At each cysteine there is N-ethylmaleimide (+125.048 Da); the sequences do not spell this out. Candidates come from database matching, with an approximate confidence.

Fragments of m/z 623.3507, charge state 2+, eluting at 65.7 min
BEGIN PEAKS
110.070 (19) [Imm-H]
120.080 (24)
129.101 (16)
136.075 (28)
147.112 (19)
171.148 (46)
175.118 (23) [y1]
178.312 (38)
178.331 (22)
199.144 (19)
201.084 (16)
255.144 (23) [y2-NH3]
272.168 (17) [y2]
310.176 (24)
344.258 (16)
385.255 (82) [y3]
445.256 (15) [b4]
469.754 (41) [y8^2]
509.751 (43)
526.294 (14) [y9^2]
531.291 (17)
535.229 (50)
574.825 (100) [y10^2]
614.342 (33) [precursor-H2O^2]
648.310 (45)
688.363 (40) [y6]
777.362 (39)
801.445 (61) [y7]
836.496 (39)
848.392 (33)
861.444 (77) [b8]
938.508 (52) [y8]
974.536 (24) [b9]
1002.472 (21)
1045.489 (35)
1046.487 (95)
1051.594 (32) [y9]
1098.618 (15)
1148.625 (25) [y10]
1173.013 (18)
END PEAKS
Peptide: PPLHLSTDLPR [confident]
Mods: none
Molecular formula: C56H92N16O16
Error: -0.7 ppm
Share of listed intensity explained: 49%
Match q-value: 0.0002
Cleavage: one end was not made by the enzyme

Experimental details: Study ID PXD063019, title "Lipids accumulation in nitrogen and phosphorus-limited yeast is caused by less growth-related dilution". Species in the dataset: Yarrowia lipolytica and Rhodotorula toruloides. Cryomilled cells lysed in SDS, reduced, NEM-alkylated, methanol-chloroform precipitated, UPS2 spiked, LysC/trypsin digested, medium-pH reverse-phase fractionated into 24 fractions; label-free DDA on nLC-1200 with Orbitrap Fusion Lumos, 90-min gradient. Recorded for this sample: strain: IFO0880; material: cells; method: label-free data-dependent acquisition, Orbitrap Fusion Lumos. Digestion protease: trypsin. Precursor fragmentation: HCD.